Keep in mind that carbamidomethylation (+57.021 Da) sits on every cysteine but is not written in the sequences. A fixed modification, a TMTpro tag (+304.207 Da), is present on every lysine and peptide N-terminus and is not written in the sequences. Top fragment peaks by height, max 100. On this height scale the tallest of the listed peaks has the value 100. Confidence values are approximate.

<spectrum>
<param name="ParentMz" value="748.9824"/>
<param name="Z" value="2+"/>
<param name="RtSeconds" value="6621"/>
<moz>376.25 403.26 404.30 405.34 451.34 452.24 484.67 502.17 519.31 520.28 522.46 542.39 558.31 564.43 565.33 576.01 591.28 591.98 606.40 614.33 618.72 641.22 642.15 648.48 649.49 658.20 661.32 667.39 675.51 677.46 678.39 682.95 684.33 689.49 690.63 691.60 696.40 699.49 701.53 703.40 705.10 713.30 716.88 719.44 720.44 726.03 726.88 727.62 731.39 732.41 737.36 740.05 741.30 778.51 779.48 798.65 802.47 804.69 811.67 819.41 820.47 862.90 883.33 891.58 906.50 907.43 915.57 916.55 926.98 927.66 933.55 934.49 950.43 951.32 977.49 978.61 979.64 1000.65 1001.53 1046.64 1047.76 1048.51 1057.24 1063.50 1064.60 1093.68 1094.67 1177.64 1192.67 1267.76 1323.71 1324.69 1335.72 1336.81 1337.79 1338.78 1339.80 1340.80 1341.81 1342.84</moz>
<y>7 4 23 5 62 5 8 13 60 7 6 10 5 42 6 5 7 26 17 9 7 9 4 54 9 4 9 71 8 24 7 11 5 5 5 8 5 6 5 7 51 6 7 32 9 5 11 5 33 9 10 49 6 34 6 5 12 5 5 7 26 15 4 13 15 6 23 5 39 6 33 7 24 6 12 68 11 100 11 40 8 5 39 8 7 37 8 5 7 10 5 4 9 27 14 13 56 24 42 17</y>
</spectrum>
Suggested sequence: VDSLTLLK 0.99
Mods: only the fixed ones
Formula: C56[13C]14H123N11[15N]4O19
Monoisotopic mass: 1495.9471 Da
Intensity explained: 40%
Backbone bonds with an ion: 7 of 7
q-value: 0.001
Source protein: Histone-lysine N-methyltransferase SETD2 (SETD2, Q9BYW2)
Precursor neutral mass: 1495.950 Da
Annotated peaks: 451.34 = y_1, 564.43 = y_2, 677.46 = y_3, 778.51 = y_4, 891.58 = y_5, 978.61 = y_6, 1093.68 = y_7, 404.30 = b_1, 519.31 = b_2, 606.40 = b_3, 719.44 = b_4, 820.47 = b_5, 933.55 = b_6, 1046.64 = b_7, 802.47 = b_5-18, 915.57 = b_6-18, 376.25 = a_1, 740.05 = p-18(2+), 405.34 = b_1 isotope, 452.24 = y_1 isotope, 520.28 = b_2 isotope, 565.33 = y_2 isotope, 678.39 = y_3 isotope, 720.44 = b_4 isotope, 779.48 = y_4 isotope, 916.55 = b_6-18 isotope, 934.49 = b_6 isotope, 979.64 = y_6 isotope, 1047.76 = b_7 isotope, 1094.67 = y_7 isotope

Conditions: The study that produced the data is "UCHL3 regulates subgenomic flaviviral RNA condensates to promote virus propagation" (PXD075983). This one is from Homo sapiens. Sample conditions: strain: HEK293; material: streptavidin pulldown of cell lysate; extract: biotinylated proteins (BASU proximity labelling, streptavidin enrichment); mixed conditions: ZIKV sfRNA-BoxB or control RNA motif, Zika virus or mock infection. Digestion: trypsin. Note that the data were acquired on Q Exactive HF with CID fragmentation. Fragment m/z values are accurate only to about 0.5.